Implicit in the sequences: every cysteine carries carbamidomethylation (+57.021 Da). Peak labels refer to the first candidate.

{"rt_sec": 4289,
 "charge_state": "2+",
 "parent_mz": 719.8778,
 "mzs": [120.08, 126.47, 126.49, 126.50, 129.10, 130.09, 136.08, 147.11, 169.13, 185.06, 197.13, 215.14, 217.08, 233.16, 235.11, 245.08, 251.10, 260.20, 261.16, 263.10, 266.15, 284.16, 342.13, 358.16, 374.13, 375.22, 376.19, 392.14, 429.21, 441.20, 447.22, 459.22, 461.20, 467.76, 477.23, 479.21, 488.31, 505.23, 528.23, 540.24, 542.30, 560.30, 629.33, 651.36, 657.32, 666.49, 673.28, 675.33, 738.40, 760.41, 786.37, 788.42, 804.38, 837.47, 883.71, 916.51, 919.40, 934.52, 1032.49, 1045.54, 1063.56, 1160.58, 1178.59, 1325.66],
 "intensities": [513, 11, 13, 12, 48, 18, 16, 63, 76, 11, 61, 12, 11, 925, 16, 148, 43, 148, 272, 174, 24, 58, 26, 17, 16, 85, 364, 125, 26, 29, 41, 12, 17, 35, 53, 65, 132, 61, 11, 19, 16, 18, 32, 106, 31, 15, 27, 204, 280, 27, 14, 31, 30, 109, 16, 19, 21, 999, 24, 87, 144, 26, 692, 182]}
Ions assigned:
- 129.10: y(1)-18
- 130.09: y(1)-17
- 136.08: imm. Y
- 147.11: y(1)
- 169.13: internal PV-28
- 197.13: internal PV
- 217.08: internal DE-28
- 233.16: a(2)
- 235.11: internal FD-28
- 245.08: internal DE
- 251.10: internal SY
- 260.20: y(2)
- 261.16: b(2)
- 263.10: internal FD
- 266.15: internal PVS-18
- 284.16: internal PVS
- 342.13: internal DEP
- 375.22: y(3)
- 376.19: b(3)
- 441.20: internal DEPV
- 447.22: internal PVSY
- 467.76: y(8)^2
- 477.23: a(4)
- 479.21: internal SYLD
- 488.31: y(4)
- 505.23: b(4)
- 651.36: y(5)
- 675.33: internal PVSYLD
- 738.40: y(6)
- 837.47: y(7)
- 916.51: y(8)-18
- 934.52: y(8)
- 1045.54: y(9)-18
- 1063.56: y(9)
- 1160.58: y(10)-18
- 1178.59: y(10)
- 1325.66: y(11)
Assignment: IFDEPVSYLDLK, 0.99
Modifications: none | Chemical formula: C68H103N13O21 | Share of listed intensity explained: 84% | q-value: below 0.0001 | Protein: Uncharacterized protein (SMACR_00075, A0A8S8ZJZ7) | Neutral mass: 1437.741 Da | Specificity: one end was not made by the enzyme | Order taken from the database: none

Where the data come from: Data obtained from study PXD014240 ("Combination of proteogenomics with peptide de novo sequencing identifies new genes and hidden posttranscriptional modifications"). Species: Sordaria macrospora. Experimental condition: strain: R19027 (wild type); genotype: wild type; genome: PRJNA391581; material: mycelium; time: 7 days; medium: BMM liquid medium; method: trypsin digestion, pH 8. Protease for the digest: trypsin.